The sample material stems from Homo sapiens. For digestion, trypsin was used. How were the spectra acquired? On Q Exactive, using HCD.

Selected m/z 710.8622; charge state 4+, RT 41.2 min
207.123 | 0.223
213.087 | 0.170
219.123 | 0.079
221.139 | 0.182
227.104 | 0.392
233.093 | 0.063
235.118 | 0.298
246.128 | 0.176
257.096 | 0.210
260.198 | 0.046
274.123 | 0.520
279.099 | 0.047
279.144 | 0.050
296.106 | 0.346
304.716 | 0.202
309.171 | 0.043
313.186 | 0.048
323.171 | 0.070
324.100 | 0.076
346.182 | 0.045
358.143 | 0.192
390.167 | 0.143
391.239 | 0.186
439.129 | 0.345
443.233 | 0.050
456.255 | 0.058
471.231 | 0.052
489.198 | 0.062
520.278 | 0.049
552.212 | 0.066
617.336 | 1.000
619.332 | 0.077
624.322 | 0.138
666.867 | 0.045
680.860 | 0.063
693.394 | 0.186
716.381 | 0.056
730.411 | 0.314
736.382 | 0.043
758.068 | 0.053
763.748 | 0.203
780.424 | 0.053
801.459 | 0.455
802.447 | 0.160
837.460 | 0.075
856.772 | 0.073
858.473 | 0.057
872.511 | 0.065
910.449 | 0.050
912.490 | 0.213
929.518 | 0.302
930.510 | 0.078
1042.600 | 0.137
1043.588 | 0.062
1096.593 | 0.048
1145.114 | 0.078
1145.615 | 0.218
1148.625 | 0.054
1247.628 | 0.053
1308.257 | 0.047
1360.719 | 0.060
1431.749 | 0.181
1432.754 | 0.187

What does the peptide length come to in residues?
The peptide has 23 residues.

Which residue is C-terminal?
Lysine (K)

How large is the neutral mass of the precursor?
Neutral mass = 4 × (m/z − 1.00728) = 2839.420 Da.

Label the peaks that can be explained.
260.198 y2, 391.239 y3, 520.278 y4, 617.336 y5, 309.171 y5++, 730.411 y6, 801.459 y7, 929.518 y8, 1042.600 y9, 1431.749 y12, 716.381 y12++, 780.424 y13++, 1096.593 y18++, 1145.114 y19++, 763.748 y19+++, 274.123 b2, 552.212 b4, 912.490 y8-NH3, 456.255 y8-H2O++, 246.128 a2, 213.087 internal DP, 227.104 internal PE, 279.099 internal YD, 296.106 internal C(cam)Y-CO, 313.186 internal LQA, 324.100 internal C(cam)Y, 358.143 internal PEM, 390.167 internal PEY, 439.129 internal C(cam)YD, 471.231 internal LPEM, 489.198 internal PDFE, 1432.754 y12 13C

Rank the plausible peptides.
1. LC(cam)YDPDFEKLKPEYLQALPEMLK | 0.99

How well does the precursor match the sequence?
Compared with the calculated m/z (710.8617), the error amounts to +0.7 ppm.